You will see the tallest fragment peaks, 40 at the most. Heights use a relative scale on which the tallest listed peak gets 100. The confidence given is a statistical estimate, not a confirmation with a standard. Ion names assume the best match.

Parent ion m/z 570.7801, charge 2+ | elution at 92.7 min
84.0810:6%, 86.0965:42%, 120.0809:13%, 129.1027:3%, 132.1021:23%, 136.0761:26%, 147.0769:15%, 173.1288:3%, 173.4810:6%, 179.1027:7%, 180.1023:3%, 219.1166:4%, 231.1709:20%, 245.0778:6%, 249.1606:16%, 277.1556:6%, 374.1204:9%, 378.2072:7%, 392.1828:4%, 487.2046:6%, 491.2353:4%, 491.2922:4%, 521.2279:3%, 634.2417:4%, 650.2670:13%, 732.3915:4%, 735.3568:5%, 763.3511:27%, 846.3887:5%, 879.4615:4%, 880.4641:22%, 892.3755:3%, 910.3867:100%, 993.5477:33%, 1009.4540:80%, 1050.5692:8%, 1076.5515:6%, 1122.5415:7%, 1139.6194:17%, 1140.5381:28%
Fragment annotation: 132.1021: y1, 231.1709: y2, 378.2072: y3, 491.2922: y4, 277.1556: b2, 392.1828: b3, 521.2279: b4, 650.2670: b5, 763.3511: b6, 910.3867: b7, 1009.4540: b8, 846.3887: y7-H2O, 892.3755: b7-H2O, 249.1606: a2, 735.3568: a6, 245.0778: int(DE), 374.1204: int(DEE), 487.2046: int(LDEE), 86.0965: L/I immonium, 136.0761: Y immonium
First choice: YLDEELM(ox)VL
Confidence in the match: 0.99
Calculated mass: 1139.5420 Da
Error: +3.2 ppm
Explained intensity: 67%
Backbone bonds with an ion: 7 of 8
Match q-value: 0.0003
Protein's organism: Homo sapiens

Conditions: The biological source of the sample is Homo sapiens. The sample: run type: fraction series; strain: SK-N-MC expressing HLA-A*02:01; material: cells; health: Ewing sarcoma; treatment: untreated; extract: HLA class I peptides (bb7.2 immunoprecipitation); fraction: 7. The spectra come from peptides that were not subjected to protease digestion. Instrument = Orbitrap Fusion.